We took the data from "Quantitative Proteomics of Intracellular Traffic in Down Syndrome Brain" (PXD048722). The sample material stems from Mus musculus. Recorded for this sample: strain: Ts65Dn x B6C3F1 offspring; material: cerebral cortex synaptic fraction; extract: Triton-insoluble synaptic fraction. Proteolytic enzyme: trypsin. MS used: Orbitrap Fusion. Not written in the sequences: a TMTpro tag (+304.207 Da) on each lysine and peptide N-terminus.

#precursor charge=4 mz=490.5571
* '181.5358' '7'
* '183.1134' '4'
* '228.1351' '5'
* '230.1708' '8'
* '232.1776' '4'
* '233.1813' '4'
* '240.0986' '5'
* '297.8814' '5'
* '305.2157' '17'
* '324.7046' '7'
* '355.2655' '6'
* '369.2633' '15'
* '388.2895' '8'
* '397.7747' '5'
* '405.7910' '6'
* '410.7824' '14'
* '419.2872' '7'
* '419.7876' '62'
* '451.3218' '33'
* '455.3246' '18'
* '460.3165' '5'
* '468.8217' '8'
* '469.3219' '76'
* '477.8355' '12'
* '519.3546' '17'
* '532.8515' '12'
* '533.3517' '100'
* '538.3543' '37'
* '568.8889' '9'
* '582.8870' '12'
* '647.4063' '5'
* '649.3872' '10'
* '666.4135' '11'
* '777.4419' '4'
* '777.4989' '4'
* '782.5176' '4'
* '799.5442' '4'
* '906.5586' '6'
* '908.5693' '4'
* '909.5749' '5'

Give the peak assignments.
b(4) 2+ = 533.3517; b(3) 2+ = 469.3219; b(2) 2+ = 419.7876; y(2) = 538.3543; y(1) = 451.3218; cleaved tag = 305.2157; b(1) 2+ = 369.2633; b(2)-H2O 2+ = 410.7824; b(5) 2+ = 582.8870; y(3) = 666.4135; y(3)-NH3 = 649.3872; y(3)-H2O 2+ = 324.7046; b(3)-H2O 2+ = 460.3165; b(6) 2+ = 647.4063; int VQ = 228.1351; y(4)-H2O = 777.4419

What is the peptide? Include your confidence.
KTVQVEQSK (confidence 0.99)